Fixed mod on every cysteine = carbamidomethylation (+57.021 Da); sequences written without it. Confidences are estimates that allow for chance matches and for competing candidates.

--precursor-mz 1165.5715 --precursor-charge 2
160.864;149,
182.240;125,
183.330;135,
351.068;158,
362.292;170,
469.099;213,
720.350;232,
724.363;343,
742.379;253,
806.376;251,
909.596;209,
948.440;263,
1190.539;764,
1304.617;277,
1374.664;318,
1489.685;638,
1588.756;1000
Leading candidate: ESLNANIVDAINQAADCWGIR
Estimated probability: 0.90
Alternative assignments: none
PTMs: only the fixed ones
Chemical formula: C98H156N30O34S
Explained intensity: 70%
Backbone bonds with an ion: 6 of 20
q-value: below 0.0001
Species: Mus musculus
Observed mass: 2329.128 Da
Order not shown by the fragments: E1-I7, A10-I11, N12-Q13, D16-R21
Fragment annotation: y6 806.376, y8 948.440, y10 1190.539, y12 1374.664, y13 1489.685, y14 1588.756, b7 742.379, b7-H2O 724.363

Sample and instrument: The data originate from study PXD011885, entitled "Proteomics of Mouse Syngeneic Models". The sample comes from Mus musculus. Proteins were digested with trypsin. Instrument: Q Exactive; fragmentation: HCD.